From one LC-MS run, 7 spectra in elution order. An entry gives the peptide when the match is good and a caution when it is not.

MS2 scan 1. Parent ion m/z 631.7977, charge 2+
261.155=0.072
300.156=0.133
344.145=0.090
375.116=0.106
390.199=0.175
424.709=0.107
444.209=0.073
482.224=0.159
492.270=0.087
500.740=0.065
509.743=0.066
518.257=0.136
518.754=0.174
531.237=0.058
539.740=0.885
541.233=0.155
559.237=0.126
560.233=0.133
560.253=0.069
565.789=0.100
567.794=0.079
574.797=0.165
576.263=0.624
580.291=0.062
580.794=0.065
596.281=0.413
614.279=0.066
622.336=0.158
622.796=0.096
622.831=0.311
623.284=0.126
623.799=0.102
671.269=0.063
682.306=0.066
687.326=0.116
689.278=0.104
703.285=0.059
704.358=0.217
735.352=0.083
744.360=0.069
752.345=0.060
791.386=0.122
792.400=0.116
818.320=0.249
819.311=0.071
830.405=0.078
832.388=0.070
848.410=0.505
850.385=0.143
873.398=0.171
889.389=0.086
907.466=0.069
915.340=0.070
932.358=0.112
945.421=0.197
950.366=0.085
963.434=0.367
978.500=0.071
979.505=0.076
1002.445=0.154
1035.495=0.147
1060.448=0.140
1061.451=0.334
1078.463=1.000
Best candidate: AIDDGSKGEENK
Conf.: likely
Peak labels: [(261.155, "y2"), (300.156, "b3"), (344.145, "int. IDD"), (375.116, "int. DDGS"), (390.199, "y3"), (424.709, "y8++"), (444.209, "int. KGEE"), (482.224, "y9++"), (539.740, "y10++"), (541.233, "b6-H2O"), (559.237, "b6"), (576.263, "y5"), (596.281, "y11++"), (622.796, "p-H2O++"), (623.284, "p-NH3++"), (687.326, "b7"), (704.358, "y6"), (744.360, "b8"), (791.386, "y7"), (830.405, "y8-H2O"), (848.410, "y8"), (873.398, "b9"), (945.421, "y9-H2O"), (963.434, "y9"), (1002.445, "b10"), (1060.448, "y10-H2O"), (1061.451, "y10-NH3"), (1078.463, "y10")]

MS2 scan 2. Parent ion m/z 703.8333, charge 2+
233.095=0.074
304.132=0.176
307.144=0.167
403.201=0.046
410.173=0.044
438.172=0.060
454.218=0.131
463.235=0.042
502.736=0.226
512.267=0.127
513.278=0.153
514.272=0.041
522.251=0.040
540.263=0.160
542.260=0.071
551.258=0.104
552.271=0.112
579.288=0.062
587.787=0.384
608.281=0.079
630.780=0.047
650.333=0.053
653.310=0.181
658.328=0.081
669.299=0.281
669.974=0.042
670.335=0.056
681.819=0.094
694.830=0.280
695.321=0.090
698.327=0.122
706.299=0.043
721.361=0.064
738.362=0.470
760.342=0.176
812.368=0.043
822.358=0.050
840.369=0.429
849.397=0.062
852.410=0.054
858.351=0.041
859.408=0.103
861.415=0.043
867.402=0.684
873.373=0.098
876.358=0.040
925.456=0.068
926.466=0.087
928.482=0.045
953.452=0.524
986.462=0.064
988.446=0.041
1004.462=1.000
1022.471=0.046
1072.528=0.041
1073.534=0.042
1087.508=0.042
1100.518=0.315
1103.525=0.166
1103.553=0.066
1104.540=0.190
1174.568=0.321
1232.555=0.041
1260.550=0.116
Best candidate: TMAVHEGNIFC(cam)K
Conf.: confident
Elemental formula: C60H95N17O18S2; Error: +2.7 ppm; Share of listed intensity explained: 75%; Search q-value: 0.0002; Termini: one end was not made by the enzyme; Residues whose order the peaks leave open: G7-N8
Peak labels: [(233.095, "b2"), (304.132, "b3"), (307.144, "y2"), (403.201, "b4"), (438.172, "int. HEGN"), (502.736, "y8++"), (512.267, "a5"), (522.251, "b5-H2O"), (540.263, "b5"), (552.271, "y9++"), (587.787, "y10++"), (630.780, "b11++"), (653.310, "y11++"), (669.299, "b6"), (694.830, "p-H2O++"), (695.321, "p-NH3++"), (738.362, "y6"), (812.368, "a8"), (822.358, "b8-H2O"), (840.369, "b8"), (849.397, "y7-H2O"), (867.402, "y7"), (925.456, "a9"), (953.452, "b9"), (986.462, "y8-H2O"), (1004.462, "y8"), (1072.528, "a10"), (1073.534, "a10 13C"), (1100.518, "b10"), (1103.525, "y9"), (1174.568, "y10"), (1232.555, "a11"), (1260.550, "b11")]

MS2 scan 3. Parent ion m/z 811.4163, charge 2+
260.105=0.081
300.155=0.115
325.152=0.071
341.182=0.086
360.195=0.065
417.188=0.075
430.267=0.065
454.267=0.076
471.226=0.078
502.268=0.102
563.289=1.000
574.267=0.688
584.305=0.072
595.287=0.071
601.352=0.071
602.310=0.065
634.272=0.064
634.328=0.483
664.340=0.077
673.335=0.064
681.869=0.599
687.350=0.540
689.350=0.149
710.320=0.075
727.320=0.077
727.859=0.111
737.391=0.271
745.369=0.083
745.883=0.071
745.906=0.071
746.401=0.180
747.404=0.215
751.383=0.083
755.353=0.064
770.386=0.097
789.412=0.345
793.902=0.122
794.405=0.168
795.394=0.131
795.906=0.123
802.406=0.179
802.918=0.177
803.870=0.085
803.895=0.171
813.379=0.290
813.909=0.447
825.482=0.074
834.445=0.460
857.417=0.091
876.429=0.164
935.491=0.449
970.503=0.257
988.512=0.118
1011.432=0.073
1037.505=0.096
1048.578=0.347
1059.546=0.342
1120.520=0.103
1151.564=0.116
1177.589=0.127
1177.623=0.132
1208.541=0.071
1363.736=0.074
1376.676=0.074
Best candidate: MQK(cam)EITSLAPSTMK
Conf.: likely
Peak labels: [(260.105, "b2"), (563.289, "y5"), (574.267, "b4"), (634.328, "y6"), (664.340, "b12-NH3++"), (681.869, "y12++"), (687.350, "b5"), (737.391, "y13-NH3++"), (745.906, "y13++"), (747.404, "y7"), (770.386, "b6-H2O"), (802.406, "p-H2O++"), (802.918, "p-NH3++"), (834.445, "y8"), (857.417, "b7-H2O"), (935.491, "y9"), (970.503, "b8-H2O"), (988.512, "b8"), (1048.578, "y10"), (1059.546, "b9"), (1177.623, "y11")]

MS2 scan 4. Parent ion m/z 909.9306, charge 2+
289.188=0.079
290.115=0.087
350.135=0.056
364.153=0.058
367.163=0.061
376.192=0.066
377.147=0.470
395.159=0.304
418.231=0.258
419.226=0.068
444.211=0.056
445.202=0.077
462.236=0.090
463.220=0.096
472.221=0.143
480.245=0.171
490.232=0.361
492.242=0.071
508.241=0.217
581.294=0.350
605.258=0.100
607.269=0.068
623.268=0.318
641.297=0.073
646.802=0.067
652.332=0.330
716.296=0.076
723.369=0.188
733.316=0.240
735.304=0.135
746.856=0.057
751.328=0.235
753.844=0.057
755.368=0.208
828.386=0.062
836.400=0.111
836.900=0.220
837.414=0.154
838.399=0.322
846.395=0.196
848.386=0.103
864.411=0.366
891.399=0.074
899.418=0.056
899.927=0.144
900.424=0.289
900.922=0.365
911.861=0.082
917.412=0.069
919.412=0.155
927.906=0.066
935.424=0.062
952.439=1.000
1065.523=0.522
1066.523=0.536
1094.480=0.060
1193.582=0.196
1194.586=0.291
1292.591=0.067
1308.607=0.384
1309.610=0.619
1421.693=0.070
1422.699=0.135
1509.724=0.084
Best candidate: GSYSIDEINDAAYEAAK selected as M+2
Conf.: probable
Elemental formula: C78H117N19O31; Share of listed intensity explained: 69%; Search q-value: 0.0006; Residues whose order the peaks leave open: G1-S2, A15-K17
Peak labels: [(289.188, "y3"), (290.115, "b3-H2O"), (364.153, "int. AYE"), (367.163, "a4"), (377.147, "b4-H2O"), (395.159, "b4"), (418.231, "y4"), (480.245, "a5"), (490.232, "b5-H2O"), (508.241, "b5"), (581.294, "y5"), (605.258, "b6-H2O"), (623.268, "b6"), (652.332, "y6"), (723.369, "y7"), (746.856, "y14-NH3++"), (755.368, "y14++"), (828.386, "y15-NH3++"), (836.900, "y15++"), (838.399, "y8"), (899.927, "p-H2O++"), (900.424, "p-H2O++ 13C"), (900.922, "p-H2O++ 13C2"), (935.424, "y9-NH3"), (952.439, "y9"), (1065.523, "y10"), (1066.523, "y10 13C"), (1094.480, "b10"), (1194.586, "y11"), (1309.610, "y12"), (1422.699, "y13"), (1509.724, "y14")]

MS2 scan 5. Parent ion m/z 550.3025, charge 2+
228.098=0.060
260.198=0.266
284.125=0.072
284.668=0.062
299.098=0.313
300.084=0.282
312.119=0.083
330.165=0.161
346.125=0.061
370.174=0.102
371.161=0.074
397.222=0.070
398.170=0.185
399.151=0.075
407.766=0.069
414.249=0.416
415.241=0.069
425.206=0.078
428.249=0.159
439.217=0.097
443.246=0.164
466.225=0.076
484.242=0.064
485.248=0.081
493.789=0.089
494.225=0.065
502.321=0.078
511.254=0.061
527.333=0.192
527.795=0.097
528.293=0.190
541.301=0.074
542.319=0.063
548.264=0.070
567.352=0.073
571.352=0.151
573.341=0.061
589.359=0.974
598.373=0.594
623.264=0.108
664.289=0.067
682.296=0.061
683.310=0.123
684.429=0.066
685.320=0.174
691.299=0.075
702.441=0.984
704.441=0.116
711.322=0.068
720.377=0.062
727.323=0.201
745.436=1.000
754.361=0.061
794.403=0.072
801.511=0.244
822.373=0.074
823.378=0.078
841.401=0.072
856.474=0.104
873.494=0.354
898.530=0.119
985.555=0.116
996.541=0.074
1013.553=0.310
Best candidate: NSD(-h2o)VLSELIK
Conf.: likely
Runners-up: NS(-h2o)DVLSELIK, unlikely
Same sequence; the site is what is uncertain.
Peak labels for the leading candidate: [(260.198, "y2"), (284.125, "int. SD(-h2o)V"), (299.098, "b3"), (330.165, "int. LSE"), (370.174, "a4"), (398.170, "b4"), (494.225, "b5-NH3"), (502.321, "y4"), (511.254, "b5"), (541.301, "p-H2O++"), (571.352, "y5-H2O"), (589.359, "y5"), (684.429, "y6-H2O"), (702.441, "y6"), (727.323, "b7"), (801.511, "y7"), (823.378, "b8-NH3"), (898.530, "y8"), (985.555, "y9")]

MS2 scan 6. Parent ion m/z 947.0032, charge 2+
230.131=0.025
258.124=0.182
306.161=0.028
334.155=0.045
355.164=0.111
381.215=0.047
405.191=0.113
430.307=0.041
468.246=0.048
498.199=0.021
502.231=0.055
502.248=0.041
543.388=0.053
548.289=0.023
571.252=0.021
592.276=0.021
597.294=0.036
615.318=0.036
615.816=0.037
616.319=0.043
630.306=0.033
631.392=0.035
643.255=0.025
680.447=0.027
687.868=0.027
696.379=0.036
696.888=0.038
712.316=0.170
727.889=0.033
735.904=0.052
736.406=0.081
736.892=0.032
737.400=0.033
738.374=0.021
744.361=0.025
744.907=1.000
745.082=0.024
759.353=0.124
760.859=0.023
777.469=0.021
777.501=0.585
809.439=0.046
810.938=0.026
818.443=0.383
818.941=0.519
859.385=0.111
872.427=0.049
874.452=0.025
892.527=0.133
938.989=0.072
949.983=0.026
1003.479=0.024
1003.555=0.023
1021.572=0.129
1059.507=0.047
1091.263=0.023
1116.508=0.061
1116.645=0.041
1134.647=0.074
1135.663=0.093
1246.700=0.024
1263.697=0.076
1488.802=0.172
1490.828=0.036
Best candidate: none found

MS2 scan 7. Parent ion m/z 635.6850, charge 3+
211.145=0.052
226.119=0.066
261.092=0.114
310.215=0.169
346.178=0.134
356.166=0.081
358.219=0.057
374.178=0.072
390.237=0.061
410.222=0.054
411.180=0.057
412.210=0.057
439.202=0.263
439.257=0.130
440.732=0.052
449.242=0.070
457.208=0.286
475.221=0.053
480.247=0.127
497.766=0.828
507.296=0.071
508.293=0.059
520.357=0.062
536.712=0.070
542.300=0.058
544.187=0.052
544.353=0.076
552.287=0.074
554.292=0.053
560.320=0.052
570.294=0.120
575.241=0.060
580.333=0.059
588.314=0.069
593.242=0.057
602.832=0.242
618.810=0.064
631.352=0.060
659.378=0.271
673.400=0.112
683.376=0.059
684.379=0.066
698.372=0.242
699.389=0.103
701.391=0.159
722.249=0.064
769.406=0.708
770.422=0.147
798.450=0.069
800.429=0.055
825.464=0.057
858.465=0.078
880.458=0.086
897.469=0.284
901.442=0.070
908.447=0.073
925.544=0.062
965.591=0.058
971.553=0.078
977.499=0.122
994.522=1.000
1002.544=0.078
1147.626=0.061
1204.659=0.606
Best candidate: unassigned

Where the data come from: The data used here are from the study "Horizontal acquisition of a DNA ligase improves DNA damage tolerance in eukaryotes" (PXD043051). Derived from Adineta vaga. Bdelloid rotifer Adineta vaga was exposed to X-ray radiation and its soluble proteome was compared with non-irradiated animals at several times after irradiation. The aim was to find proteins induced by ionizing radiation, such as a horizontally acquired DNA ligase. Sample conditions: material: whole animal soluble protein extract. The enzyme used for digestion was trypsin. Acquisition instrument: timsTOF Pro.